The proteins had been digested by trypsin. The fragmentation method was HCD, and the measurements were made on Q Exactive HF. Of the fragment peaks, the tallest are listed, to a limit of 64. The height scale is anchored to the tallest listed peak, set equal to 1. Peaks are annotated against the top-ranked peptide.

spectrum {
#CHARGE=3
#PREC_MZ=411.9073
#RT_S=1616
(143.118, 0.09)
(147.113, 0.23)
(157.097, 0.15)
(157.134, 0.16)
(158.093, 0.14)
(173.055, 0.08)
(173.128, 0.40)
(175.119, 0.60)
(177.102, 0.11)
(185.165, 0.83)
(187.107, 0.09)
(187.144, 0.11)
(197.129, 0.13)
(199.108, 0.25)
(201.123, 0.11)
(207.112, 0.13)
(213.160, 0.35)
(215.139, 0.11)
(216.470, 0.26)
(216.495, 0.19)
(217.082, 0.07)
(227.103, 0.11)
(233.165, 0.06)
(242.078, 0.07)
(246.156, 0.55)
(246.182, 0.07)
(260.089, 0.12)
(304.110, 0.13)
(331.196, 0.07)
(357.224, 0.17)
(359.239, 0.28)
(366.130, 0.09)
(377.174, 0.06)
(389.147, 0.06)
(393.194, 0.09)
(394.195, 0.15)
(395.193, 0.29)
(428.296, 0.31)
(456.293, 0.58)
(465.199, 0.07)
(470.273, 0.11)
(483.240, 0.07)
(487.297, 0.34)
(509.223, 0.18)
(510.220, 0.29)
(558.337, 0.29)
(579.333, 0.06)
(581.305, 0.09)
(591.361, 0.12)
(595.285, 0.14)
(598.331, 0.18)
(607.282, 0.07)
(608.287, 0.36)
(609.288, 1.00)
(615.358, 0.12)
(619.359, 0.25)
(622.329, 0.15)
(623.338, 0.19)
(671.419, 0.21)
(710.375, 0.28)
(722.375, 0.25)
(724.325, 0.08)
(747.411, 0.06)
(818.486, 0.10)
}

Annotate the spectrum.
mz,ion
175.119,y1
246.156,y2
359.239,y3
487.297,y4
615.358,y5
357.224,b3
456.293,b4
619.359,b5
747.411,b6
158.093,y1-NH3
470.273,y4-NH3
598.331,y5-NH3
428.296,a4
591.361,a5

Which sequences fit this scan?
RLSVYQQIAR
Estimated probability: 99%
Further peaks fit a co-eluting peptide: GVDGSFLARPSK/3 at m/z 411.89, with y1 147.113, b2 157.097, y3 331.196, y5 558.337, y6 671.419, y7 818.486